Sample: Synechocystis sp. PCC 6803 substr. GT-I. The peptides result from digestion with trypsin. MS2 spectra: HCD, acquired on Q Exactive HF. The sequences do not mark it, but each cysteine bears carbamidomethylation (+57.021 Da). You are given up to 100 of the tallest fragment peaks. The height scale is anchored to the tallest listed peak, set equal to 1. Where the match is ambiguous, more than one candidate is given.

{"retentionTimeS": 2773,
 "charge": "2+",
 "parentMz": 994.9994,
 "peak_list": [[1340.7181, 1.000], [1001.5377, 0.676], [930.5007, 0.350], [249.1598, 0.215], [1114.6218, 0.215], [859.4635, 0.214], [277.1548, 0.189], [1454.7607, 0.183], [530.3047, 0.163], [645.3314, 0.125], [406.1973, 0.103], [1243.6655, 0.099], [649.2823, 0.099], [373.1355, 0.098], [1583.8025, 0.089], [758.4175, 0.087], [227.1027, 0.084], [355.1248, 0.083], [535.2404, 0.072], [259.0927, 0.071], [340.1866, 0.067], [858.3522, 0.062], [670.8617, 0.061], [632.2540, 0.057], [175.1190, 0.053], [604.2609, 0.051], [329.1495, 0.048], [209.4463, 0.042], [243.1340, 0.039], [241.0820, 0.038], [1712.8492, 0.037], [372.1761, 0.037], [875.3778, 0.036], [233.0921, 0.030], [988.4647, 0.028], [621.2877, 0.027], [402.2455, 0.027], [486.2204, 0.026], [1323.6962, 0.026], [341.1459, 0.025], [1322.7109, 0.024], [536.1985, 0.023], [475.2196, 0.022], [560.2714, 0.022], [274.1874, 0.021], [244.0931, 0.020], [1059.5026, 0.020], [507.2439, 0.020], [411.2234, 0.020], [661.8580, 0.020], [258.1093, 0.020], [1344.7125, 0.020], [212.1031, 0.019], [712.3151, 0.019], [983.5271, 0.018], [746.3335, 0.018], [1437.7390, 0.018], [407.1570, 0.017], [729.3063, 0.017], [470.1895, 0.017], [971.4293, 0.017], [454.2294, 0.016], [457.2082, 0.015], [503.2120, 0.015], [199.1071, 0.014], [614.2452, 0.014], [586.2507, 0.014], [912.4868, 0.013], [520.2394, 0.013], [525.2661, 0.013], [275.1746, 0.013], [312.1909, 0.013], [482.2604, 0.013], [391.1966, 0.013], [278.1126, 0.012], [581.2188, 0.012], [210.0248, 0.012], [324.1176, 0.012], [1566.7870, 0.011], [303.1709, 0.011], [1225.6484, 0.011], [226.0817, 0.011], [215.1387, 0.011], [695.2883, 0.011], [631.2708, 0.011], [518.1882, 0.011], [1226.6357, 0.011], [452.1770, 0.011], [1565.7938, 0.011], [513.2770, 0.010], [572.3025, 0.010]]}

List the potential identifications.
YLEENPEIAATIDQQVR
Assignment confidence: 0.99

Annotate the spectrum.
[(1340.7181, "y12"), (1001.5377, "y9"), (930.5007, "y8"), (249.1598, "a2"), (1114.6218, "y10"), (859.4635, "y7"), (277.1548, "b2"), (1454.7607, "y13"), (530.3047, "y4"), (645.3314, "y5"), (406.1973, "b3"), (1243.6655, "y11"), (649.2823, "b5"), (373.1355, "int(EEN)"), (1583.8025, "y14"), (758.4175, "y6"), (227.1027, "int(PE)"), (355.1248, "int(EEN-H2O)"), (535.2404, "b4"), (259.0927, "int(EE)"), (340.1866, "int(PEI)"), (858.3522, "b7-NH3"), (670.8617, "y12++"), (632.2540, "b5-NH3"), (175.1190, "y1"), (243.1340, "int(LE)"), (241.0820, "int(EE-H2O)"), (1712.8492, "y15"), (372.1761, "int(LEE)"), (875.3778, "b7"), (988.4647, "b8"), (621.2877, "a5"), (402.2455, "y3"), (486.2204, "int(LEEN)"), (1323.6962, "y12-NH3"), (341.1459, "int(ENP)"), (1322.7109, "y12-H2O"), (274.1874, "y2"), (244.0931, "int(EN)"), (1059.5026, "b9"), (507.2439, "a4"), (411.2234, "int(PEIA)"), (661.8580, "y12-H2O++"), (212.1031, "int(NP)"), (983.5271, "y9-H2O"), (746.3335, "b6"), (1437.7390, "y13-NH3"), (729.3063, "b6-NH3"), (470.1895, "int(EENP)"), (971.4293, "b8-NH3"), (454.2294, "int(NPEI)"), (199.1071, "int(PE-CO)"), (912.4868, "y8-H2O"), (482.2604, "int(PEIAA)"), (1566.7870, "y14-NH3"), (1225.6484, "y11-H2O"), (226.0817, "int(EN-H2O)"), (215.1387, "int(TI)"), (631.2708, "b5-H2O"), (1226.6357, "y11-NH3"), (1565.7938, "y14-H2O"), (513.2770, "y4-NH3")]

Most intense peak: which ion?
The identity of the m/z 1340.7181 peak is y12: the last 12 residues (PEIAATIDQQVR), charge 1+.